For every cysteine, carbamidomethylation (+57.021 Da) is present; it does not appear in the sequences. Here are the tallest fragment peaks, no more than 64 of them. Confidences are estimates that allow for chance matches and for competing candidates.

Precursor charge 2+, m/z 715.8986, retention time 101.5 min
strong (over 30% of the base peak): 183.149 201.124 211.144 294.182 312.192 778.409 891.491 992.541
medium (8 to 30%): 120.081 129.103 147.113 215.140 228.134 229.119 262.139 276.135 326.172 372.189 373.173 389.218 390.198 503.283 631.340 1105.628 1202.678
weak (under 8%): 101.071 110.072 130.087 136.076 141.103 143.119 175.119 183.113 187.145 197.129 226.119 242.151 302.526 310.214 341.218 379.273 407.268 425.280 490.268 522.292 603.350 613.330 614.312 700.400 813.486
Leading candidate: DLPLTIFQIQDK [very high]
Precursor error: +0.7 ppm
Intensity explained: 93%
Bond coverage: 10 of 11
Observed mass: 1429.783 Da
Order not fixed by the main ion series: D1-L2
Peak annotations: 147.113 = y1 +K, 262.139 = y2 +D, 390.198 = y3 +Q, 503.283 = y4 +I, 631.340 = y5 +Q, 778.409 = y6 +F, 891.491 = y7 +I, 992.541 = y8 +T, 1105.628 = y9 +L, 1202.678 = y10 +P, 229.119 = b2 +DL, 326.172 = b3 +P, 129.103 = y1-H2O, 130.087 = y1-NH3, 372.189 = y3-H2O, 373.173 = y3-NH3, 613.330 = y5-H2O, 614.312 = y5-NH3, 522.292 = b5-H2O, 201.124 = a2, 183.149 = int. LP-CO, 187.145 = int. LT-CO, 197.129 = int. LT-H2O, 211.144 = int. LP, 215.140 = int. LT, 242.151 = int. QI, 276.135 = int. FQ, 294.182 = int. PLT-H2O, 312.192 = int. PLT, 389.218 = int. IFQ, 490.268 = int. TIFQ, 700.400 = int. PLTIFQ, 101.071 = Q immonium, 120.081 = F immonium

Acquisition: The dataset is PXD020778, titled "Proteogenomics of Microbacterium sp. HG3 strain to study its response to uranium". The sample is from Microbacterium sp. Sample conditions: strain: HG3. Digestion of the proteins employed trypsin. Acquisition instrument: Q Exactive HF.